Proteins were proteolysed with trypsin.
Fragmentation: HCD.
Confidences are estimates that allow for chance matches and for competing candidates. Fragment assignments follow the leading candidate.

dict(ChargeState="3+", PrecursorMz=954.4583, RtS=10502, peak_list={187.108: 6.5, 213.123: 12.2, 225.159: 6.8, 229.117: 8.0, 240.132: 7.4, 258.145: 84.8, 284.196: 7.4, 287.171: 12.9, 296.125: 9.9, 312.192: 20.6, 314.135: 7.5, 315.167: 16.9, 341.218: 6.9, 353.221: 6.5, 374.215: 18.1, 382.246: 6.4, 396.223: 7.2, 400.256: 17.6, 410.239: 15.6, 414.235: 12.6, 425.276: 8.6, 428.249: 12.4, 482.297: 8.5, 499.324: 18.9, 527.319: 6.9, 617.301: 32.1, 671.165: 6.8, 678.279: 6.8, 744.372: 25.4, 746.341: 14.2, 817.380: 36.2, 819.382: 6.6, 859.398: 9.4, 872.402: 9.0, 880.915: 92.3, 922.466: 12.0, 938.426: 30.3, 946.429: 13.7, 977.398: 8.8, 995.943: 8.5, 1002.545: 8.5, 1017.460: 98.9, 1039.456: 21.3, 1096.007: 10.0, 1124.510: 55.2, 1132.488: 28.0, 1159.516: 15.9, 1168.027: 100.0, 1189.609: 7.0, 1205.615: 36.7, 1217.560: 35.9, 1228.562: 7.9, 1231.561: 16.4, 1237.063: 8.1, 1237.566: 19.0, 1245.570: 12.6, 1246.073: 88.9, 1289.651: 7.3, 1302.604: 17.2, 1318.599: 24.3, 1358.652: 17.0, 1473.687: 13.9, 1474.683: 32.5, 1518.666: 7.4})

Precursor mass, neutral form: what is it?
Multiplying (m/z − 1.00728) by 3 gives a neutral mass of 2860.353 Da.

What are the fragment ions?
374.22 = y3, 617.30 = y5, 746.34 = y6, 817.38 = y7, 946.43 = y8, 1017.46 = y9, 1132.49 = y10, 1245.57 = y11, 1358.65 = y12, 1473.69 = y13, 880.92 = y15²⁺, 938.43 = y16²⁺, 995.94 = y17²⁺, 1039.46 = y18²⁺, 1096.01 = y19²⁺, 1124.51 = y20²⁺, 1168.03 = y21²⁺, 1217.56 = y22²⁺, 1246.07 = y23²⁺, 1302.60 = y24²⁺, 258.15 = b3, 428.25 = b5, 527.32 = b6, 872.40 = y15-NH3²⁺, 1159.52 = y21-NH3²⁺, 1237.06 = y23-H2O²⁺, 1237.57 = y23-NH3²⁺, 240.13 = b3-H2O, 353.22 = b4-H2O, 410.24 = b5-H2O, 400.26 = a5, 499.32 = a6, 187.11 = internal VS, 229.12 = internal DL, 284.20 = internal GLL, 341.22 = internal GLLG

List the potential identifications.
1) SGLLGVSGLSDDMRDLLDAEAENEQAR	very high

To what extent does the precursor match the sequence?
The calculated value is m/z 954.4576, and the resulting error is +0.8 ppm.

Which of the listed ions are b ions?
b3, b5 and b6.

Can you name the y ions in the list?
y3, y5, y6, y7, y8, y9, y10, y11, y12, y13, y15, y16, y17, y18, y19, y20, y21, y22, y23 and y24.

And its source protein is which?
Acetate kinase (ackA, Q8KC99), residues 286 to 312.